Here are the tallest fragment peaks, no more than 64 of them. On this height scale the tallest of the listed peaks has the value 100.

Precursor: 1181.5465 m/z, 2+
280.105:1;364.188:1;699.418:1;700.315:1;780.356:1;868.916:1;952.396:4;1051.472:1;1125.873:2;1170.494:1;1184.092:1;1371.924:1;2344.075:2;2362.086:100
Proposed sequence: GYC[+57.0215]FVSYLAHLVGDQDQFDK
ID confidence: tentative, 60%
Precursor neutral mass: 2361.078 Da
What each peak is: y6 at 780.356; y8 at 952.396; y9 at 1051.472; parent at 2362.086

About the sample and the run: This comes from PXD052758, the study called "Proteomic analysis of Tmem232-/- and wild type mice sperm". Taxonomy: Mus musculus. Sample conditions: material: sperm from caudal epididymis; time: 8 weeks old; multiplexed genotypes: Tmem232 knockout and wild type. Digestion of the proteins employed trypsin. MS/MS acquired on timsTOF Pro. Where isotope peaks gave a fragment's charge, it was converted to its singly charged m/z.